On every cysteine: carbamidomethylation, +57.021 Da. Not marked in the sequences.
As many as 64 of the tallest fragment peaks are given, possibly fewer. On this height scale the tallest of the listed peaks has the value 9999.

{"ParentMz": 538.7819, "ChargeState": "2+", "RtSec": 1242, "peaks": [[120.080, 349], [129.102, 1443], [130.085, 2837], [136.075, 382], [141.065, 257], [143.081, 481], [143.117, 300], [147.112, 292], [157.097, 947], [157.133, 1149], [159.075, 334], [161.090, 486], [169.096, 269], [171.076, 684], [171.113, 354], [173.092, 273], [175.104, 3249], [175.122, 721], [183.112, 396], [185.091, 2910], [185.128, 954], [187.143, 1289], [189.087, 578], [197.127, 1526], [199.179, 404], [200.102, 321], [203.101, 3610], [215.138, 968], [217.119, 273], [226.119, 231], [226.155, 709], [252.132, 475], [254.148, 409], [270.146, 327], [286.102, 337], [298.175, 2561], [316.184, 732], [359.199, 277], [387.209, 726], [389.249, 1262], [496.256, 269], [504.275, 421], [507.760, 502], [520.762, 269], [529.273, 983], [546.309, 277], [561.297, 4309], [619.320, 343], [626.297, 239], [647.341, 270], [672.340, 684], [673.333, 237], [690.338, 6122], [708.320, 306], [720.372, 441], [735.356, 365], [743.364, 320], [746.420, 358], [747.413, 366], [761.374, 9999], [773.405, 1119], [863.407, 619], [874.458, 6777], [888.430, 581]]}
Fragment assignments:
  761.374 y7
  874.458 y8
  690.338 y6
  561.297 y5
  203.101 b2
  175.104 a2
  185.091 b2-H2O
  298.175 b3-H2O
  197.127 internal-TL-H2O
  187.143 internal-TL-CO
  389.249 y3
  157.133 internal-LA-CO
  215.138 internal-TL
  185.128 internal-LA
  316.184 b3
  504.275 y4
  743.364 y7-H2O
Putative IDs:
1. TTLAEGDTIR, 0.99
Mods: none | Elemental formula: C44H77N13O18 | Monoisotopic mass: 1075.5510 Da | Precursor mass error: -1.6 ppm | Share of listed intensity explained: 67% | Bonds covered: 6 of 9 | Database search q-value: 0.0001 | Residues the ladder does not order: T8-R10

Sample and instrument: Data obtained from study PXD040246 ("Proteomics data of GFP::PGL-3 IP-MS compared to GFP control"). Sample source (organism): Caenorhabditis elegans. Conditions of this sample: material: embryos; treatment: heat stress (26 °C); extract: GFP-Trap immunoprecipitation. Digestion protease: trypsin. Instrument = Orbitrap Exploris 480; fragmentation = HCD.